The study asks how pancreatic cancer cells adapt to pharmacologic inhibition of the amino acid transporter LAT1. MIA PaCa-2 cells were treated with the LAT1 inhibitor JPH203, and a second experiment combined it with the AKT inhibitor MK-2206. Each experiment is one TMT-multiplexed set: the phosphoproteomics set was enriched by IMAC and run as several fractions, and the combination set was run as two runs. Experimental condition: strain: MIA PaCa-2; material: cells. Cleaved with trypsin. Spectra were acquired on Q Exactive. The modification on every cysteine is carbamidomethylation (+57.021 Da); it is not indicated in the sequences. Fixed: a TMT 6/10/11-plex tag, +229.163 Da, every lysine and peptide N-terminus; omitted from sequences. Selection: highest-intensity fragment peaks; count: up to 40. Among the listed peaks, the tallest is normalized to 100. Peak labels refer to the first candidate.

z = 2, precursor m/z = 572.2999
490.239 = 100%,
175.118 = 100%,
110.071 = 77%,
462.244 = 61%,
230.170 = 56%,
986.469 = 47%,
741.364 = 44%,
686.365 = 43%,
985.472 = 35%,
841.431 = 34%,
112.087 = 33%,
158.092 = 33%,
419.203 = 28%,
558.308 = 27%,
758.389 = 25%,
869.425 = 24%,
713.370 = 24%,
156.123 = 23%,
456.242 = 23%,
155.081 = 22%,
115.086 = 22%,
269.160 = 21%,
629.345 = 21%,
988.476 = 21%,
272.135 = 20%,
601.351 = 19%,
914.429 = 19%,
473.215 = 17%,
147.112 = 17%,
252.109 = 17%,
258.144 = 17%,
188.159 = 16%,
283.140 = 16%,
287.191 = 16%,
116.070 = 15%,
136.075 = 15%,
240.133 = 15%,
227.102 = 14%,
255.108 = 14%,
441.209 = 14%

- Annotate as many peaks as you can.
  y1 175.118
intact tag 230.170
b6 686.365
immonium R-NH3 112.087
y1-NH3 158.092
b4 558.308
b5 629.345
a5 601.351
int. AGPG 283.140
b1 287.191
y4-NH3 441.209

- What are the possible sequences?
  GPSSAGPGER
How sure: high